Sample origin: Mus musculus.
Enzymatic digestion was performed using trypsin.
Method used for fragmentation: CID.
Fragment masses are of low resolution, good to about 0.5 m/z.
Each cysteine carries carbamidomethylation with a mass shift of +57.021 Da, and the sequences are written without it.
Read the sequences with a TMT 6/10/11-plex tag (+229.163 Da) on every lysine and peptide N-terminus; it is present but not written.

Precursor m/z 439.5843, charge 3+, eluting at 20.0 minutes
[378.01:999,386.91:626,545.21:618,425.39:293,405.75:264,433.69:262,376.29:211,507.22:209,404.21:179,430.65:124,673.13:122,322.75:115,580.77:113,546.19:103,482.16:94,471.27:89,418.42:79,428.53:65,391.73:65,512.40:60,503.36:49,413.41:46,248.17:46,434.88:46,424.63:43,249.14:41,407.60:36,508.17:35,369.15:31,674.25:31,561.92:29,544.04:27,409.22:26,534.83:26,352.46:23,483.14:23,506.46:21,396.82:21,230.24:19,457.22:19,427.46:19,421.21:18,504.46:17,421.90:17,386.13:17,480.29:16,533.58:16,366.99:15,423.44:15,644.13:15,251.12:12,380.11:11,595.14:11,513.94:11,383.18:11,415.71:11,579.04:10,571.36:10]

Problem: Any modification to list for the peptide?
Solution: No modifications to list.

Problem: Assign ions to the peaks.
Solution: 322.75 (y3²⁺), 376.29 (y1), 386.91 (y4²⁺), 405.75 (b5²⁺), 433.69 (precursor-H2O³⁺), 471.27 (b6²⁺), 507.22 (y2), 508.17 (y2 isotope), 545.21 (b3), 546.19 (b3 isotope), 673.13 (b4), 674.25 (b4 isotope)

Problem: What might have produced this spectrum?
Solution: TVDQHMK
Match confidence: 90%
Competing matches: -

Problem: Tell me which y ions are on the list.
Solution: y1, y2, y3 and y4.

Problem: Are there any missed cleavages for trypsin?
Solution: There are none.

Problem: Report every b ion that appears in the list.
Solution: b3, b4, b5 and b6.